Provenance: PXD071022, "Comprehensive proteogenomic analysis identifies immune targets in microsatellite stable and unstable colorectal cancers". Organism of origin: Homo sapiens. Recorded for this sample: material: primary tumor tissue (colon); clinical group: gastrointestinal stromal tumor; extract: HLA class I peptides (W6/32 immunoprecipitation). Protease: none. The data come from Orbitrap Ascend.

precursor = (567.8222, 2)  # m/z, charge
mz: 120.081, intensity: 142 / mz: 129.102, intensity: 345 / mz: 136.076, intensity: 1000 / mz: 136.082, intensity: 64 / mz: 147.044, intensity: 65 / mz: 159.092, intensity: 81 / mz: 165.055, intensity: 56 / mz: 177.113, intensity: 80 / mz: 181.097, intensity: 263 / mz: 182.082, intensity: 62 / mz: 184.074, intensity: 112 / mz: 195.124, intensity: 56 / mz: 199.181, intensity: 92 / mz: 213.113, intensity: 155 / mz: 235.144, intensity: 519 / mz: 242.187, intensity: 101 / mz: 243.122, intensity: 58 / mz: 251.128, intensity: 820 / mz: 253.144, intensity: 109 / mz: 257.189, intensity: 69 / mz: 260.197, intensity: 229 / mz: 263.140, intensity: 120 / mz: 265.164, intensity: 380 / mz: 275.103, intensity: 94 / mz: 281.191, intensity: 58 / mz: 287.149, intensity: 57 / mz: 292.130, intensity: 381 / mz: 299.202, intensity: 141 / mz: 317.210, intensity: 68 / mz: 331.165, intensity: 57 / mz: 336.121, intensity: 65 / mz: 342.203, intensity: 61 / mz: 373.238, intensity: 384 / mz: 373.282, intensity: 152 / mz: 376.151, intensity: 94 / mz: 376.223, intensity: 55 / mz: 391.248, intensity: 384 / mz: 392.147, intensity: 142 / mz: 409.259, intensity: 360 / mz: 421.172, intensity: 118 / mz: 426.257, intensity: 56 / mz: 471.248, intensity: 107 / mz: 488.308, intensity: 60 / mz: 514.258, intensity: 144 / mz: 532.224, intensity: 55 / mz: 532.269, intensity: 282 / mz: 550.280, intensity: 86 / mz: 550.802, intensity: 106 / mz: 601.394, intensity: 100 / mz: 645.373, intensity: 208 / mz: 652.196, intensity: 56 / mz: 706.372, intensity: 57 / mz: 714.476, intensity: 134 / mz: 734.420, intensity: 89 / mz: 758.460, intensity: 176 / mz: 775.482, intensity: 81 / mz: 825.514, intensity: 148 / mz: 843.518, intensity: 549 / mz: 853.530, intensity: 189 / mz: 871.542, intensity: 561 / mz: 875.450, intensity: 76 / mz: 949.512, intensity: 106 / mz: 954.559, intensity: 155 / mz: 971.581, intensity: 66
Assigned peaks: y2 at 260.197; y3 at 373.282; y4 at 488.308; y5 at 601.394; y6 at 714.476; y7 at 843.518; y8 at 971.581; b2 at 292.130; b3 at 421.172; b7 at 875.450; y2-H2O at 242.187; y7-H2O at 825.514; y8-NH3 at 954.559; b2-NH3 at 275.103; int. LLD at 342.203; int. ELLD at 471.248; imm Y at 136.076
Candidate peptides:
1. YQELLDIKL | near certain
Modified residues: none
Matched intensity: 31%
Protein: Prelamin-A/C (LMNA, P02545)
Protein's organism: Homo sapiens
Order not shown by the fragments: K8-L9